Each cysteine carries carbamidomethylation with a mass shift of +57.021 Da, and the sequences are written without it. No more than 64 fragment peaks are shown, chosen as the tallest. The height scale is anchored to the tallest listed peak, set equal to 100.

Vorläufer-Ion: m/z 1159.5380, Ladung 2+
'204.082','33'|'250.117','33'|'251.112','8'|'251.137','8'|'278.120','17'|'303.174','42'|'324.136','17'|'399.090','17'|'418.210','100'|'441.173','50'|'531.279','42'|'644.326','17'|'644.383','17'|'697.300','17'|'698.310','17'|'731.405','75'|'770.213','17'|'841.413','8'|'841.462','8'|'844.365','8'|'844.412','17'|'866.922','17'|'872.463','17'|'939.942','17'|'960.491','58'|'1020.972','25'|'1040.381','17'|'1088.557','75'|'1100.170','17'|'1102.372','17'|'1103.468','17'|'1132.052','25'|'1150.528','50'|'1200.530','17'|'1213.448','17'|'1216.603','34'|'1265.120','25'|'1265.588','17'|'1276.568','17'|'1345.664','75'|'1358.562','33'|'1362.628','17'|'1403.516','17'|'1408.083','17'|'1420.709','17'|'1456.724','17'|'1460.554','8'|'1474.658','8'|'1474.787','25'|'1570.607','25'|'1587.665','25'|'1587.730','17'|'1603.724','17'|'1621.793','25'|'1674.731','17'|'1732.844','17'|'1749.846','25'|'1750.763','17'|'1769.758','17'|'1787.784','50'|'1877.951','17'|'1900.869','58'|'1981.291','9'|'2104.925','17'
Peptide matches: {"NYYQQFEEQQTQSLIDQR": "99%"}
Modifications: none | Elemental formula: C100H148N28O36 | Calculated mass: 2317.0611 Da | Precursor mass error: +0.1 ppm | Bond coverage: 13 of 17
Annotated peaks:
* 250.117 = a2
* 303.174 = y2
* 418.210 = y3
* 441.173 = b3
* 531.279 = y4
* 644.383 = y5
* 697.300 = b5
* 731.405 = y6
* 841.462 = y7-18
* 844.365 = b6
* 866.922 = y14-17^2+
* 1020.972 = y16^2+
* 1088.557 = y9
* 1150.528 = p-18^2+
* 1345.664 = y11
* 1358.562 = b10
* 1456.724 = y12-18
* 1587.665 = b12
* 1621.793 = y13
* 1674.731 = b13
* 1732.844 = y14-17
* 1749.846 = y14
* 1769.758 = b14-18
* 1787.784 = b14
* 1900.869 = b15

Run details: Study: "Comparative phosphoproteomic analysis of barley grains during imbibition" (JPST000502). The sample: organism: Hordeum vulgare; strain: Golden Promise; material: embryo; extract: phosphopeptide enrichment (HAMMOC, titania). The enzyme used for digestion was trypsin. Data acquired on TripleTOF 5600.